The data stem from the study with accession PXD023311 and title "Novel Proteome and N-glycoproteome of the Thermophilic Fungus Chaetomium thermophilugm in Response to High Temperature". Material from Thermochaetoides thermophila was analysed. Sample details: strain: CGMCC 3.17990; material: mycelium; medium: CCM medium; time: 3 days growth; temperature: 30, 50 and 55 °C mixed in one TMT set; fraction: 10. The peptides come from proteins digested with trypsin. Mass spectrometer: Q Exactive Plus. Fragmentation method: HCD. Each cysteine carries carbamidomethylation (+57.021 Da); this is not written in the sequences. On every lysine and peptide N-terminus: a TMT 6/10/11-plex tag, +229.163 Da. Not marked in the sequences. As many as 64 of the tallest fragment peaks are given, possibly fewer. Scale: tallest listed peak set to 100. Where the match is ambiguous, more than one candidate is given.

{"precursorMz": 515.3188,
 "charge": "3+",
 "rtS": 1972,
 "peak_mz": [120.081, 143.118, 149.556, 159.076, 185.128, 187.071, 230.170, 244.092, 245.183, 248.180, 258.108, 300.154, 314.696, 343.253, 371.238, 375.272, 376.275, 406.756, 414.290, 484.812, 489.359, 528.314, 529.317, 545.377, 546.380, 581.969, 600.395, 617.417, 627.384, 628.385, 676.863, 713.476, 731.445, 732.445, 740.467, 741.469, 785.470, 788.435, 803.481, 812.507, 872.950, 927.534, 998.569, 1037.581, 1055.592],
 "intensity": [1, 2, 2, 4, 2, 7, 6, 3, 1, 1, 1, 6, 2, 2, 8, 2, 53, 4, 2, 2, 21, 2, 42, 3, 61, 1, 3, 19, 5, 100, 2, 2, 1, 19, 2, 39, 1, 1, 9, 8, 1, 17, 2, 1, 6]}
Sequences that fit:
1. LADVLADAGLK 99%
Monoisotopic mass: 1542.9387 Da
Matched intensity: 91%
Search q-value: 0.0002
Taxon: Chaetomium thermophilum
Neutral mass: 1542.935 Da
Order not fixed by the main ion series: none
What each peak is: [(159.076, "int. AD-CO"), (185.128, "int. LA"), (187.071, "int. AD"), (230.170, "intact tag"), (244.092, "int. DAG"), (245.183, "y2^2+"), (258.108, "int. ADA"), (300.154, "int. LAD"), (343.253, "b1"), (376.275, "y1"), (414.290, "b2"), (489.359, "y2"), (529.317, "b3"), (546.380, "y3"), (600.395, "y4-NH3"), (617.417, "y4"), (628.385, "b4"), (713.476, "a5"), (732.445, "y5"), (741.469, "b5"), (785.470, "y6-H2O"), (803.481, "y6"), (812.507, "b6"), (927.534, "b7"), (998.569, "b8"), (1037.581, "b9-H2O"), (1055.592, "b9")]